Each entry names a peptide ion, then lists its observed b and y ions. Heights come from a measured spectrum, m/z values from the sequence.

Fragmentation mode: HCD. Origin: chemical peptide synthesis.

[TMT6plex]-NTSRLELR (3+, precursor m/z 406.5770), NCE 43
175.119 999 y1
288.203 889 y2
343.719 20 y5^2
344.213 470 b1
344.701 330 b4^2
401.243 120 b5^2
417.246 330 y3
437.759 40 y7^2
445.261 280 b2
465.764 190 b6^2
530.330 310 y4
532.293 160 b3

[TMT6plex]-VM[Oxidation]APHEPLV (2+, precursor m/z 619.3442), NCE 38
231.170 390 y2
328.223 729 y3
329.239 180 b1
391.215 999 b5^2
455.229 20 y8^2
455.736 699 b6^2
457.266 30 y4
476.274 210 b2
504.263 460 b7^2
547.311 659 b3
560.805 70 b8^2
644.364 70 b4
691.377 20 y6
781.423 230 b5
910.465 250 b6

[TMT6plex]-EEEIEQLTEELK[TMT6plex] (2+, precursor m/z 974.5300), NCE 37
359.213 400 b1
376.276 719 y1
488.255 430 b2
489.360 470 y2
617.298 999 b3
618.402 290 y3
730.382 460 b4
747.445 200 y4
848.493 360 y5
859.425 559 b5
961.577 200 y6
987.483 519 b6
1089.635 140 y7
1100.567 230 b7
1201.615 100 b8
1218.678 160 y8
1330.658 90 b9
1459.700 130 b10
1572.784 50 b11
1589.847 30 y11

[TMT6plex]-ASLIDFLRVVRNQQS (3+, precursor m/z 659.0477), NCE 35
301.207 50 b1
501.323 150 b3
573.348 100 b8^2
614.407 50 b4
622.882 50 b9^2
623.854 999 y10^2
672.416 100 b10^2
729.434 599 b5
830.448 50 y7
876.503 50 b6

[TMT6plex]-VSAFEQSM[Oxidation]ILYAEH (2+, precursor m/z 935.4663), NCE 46
156.077 999 y1
285.119 70 y2
329.239 290 b1
356.156 60 y3
416.271 320 b2
487.308 579 b3
519.220 20 y4
634.376 539 b4
763.419 450 b5
891.477 170 b6
978.509 150 b7
1125.545 10 b8

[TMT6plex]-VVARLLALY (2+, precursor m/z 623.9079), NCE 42
182.081 375 y1
295.165 312 y2
328.226 968 b4^2
329.239 812 b1
384.768 219 b5^2
428.307 812 b2
441.310 531 b6^2
476.829 812 b7^2
499.344 562 b3
533.371 343 b8^2
655.445 125 b4
748.472 125 y6
768.529 125 b5
819.509 343 y7
881.613 312 b6
918.577 999 y8
952.651 250 b7
1065.735 62 b8

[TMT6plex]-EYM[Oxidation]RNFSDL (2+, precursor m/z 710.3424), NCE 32
132.102 33 y1
247.129 82 y2
334.161 33 y3
359.213 246 b1
413.210 82 b4^2
470.231 65 b5^2
481.229 16 y4
522.276 82 b2
543.766 33 b6^2
587.282 82 b7^2
595.272 16 y5
644.795 999 b8^2
751.373 49 y6
1061.472 33 y8

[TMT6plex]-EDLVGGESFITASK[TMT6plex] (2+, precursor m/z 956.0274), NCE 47
359.213 170 b1
376.276 80 y1
463.308 90 y2
474.240 999 b2
534.345 50 y3
587.324 210 b3
635.393 50 y4
686.392 80 b4
743.414 40 b5
748.477 10 y5
800.435 30 b6
929.478 40 b7
1016.510 30 b8

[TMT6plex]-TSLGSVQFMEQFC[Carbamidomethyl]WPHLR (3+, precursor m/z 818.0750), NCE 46
175.119 190 y1
288.203 80 y2
331.218 140 b1
418.250 290 b2
425.262 60 y3
522.315 360 y4
531.334 250 b3
588.355 549 b4
675.387 999 b5
708.394 100 y5
774.456 300 b6
868.425 100 y6
902.514 350 b7
1015.493 70 y7
1049.583 50 b8
1143.552 40 y8
1180.623 10 b9
1272.594 40 y9
1403.635 20 y10
1550.703 10 y11